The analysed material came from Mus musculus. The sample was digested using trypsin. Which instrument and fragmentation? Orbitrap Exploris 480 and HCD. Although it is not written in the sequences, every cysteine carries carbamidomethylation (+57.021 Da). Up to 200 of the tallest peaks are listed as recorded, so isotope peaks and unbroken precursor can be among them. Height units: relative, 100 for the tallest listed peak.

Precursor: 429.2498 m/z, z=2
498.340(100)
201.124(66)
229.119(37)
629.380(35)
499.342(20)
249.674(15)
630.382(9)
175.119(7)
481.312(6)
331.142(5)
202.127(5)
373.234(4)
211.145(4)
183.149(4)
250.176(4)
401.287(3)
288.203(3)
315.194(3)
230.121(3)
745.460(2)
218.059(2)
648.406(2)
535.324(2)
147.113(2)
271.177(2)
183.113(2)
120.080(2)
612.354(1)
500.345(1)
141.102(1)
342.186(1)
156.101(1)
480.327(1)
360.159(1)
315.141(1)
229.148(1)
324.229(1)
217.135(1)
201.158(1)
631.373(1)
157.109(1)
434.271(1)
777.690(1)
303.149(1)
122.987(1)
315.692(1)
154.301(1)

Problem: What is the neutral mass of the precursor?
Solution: 856.485 Da, calculated as (m/z − 1.00728) × 2.

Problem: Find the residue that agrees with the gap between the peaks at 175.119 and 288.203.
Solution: Between the peaks lies a gap of 113.084, matching leucine or isoleucine (L/I), for which the residue mass is 113.084.

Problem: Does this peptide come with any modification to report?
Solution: No reportable modification.

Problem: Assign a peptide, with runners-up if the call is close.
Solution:
  DLMPLLR (almost certain, 99%)

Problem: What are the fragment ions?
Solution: 157.11 = y1-H2O, 175.12 = y1, 183.15 = internal PL-CO, 201.12 = a2, 202.13 = a2 isotope, 211.15 = internal PL, 229.12 = b2, 230.12 = b2 isotope, 249.67 = y4++, 250.18 = y4++ isotope, 271.18 = y2-NH3, 288.20 = y2, 315.19 = y5++, 324.23 = internal PLL, 342.19 = internal LMP, 360.16 = b3, 401.29 = y3, 480.33 = y4-H2O, 481.31 = y4-NH3, 498.34 = y4, 499.34 = y4 isotope, 500.35 = y4 2nd isotope, 612.35 = y5-NH3, 629.38 = y5, 630.38 = y5 isotope

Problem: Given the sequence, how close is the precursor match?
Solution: The deviation from the calculated m/z of 429.2493 is +1.2 ppm.

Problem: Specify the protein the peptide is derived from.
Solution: Steryl-sulfatase (Sts, P50427), residues 433 to 439 (other genes whose proteins hold it: 1).

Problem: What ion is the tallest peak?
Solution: It is y4 at m/z 498.340: the last 4 residues (PLLR), charge 1+.